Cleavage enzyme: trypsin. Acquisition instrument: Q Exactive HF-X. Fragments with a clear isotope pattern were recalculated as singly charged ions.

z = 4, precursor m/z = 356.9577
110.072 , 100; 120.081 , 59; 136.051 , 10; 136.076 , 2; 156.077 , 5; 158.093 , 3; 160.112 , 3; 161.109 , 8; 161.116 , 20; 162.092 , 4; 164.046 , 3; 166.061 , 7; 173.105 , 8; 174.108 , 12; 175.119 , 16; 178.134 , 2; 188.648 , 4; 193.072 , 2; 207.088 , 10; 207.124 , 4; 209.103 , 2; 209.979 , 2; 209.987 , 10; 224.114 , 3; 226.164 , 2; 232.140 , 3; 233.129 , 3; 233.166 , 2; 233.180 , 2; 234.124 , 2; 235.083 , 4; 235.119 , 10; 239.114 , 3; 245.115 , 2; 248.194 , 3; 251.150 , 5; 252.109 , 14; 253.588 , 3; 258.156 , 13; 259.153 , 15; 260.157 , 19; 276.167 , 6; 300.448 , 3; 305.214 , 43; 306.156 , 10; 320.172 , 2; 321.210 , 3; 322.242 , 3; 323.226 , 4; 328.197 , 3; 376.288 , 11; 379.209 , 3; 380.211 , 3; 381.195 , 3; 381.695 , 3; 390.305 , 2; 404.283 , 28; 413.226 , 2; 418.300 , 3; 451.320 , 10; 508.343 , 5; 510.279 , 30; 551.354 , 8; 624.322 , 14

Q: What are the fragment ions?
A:
| m/z | ion |
|---|---|
| 175.119 | y1 +R |
| 276.167 | y2 +T |
| 413.226 | y3 +H |
| 510.279 | y4 +P |
| 624.322 | y5 +N |
| 381.195 | y6++ +H |
| 404.283 | b1 +[TMTpro]-V |
| 551.354 | b2 +F |
| 158.093 | y1-NH3 |
| 258.156 | y2-H2O |
| 376.288 | a1 |
| 207.124 | internal PH-CO |
| 224.114 | internal HN-CO |
| 235.119 | internal PH |
| 239.114 | internal HT |
| 251.150 | internal IH |
| 252.109 | internal HN |
| 110.072 | imm(H) |
| 120.081 | imm(F) |
| 305.214 | cleaved tag |

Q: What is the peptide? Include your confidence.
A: [TMTpro]-VFIHNPHTR (confident, 99%)

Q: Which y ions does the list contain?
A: y1, y2, y3, y4, y5 and y6.

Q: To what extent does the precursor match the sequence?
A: The deviation from the calculated m/z of 356.9575 is +0.6 ppm.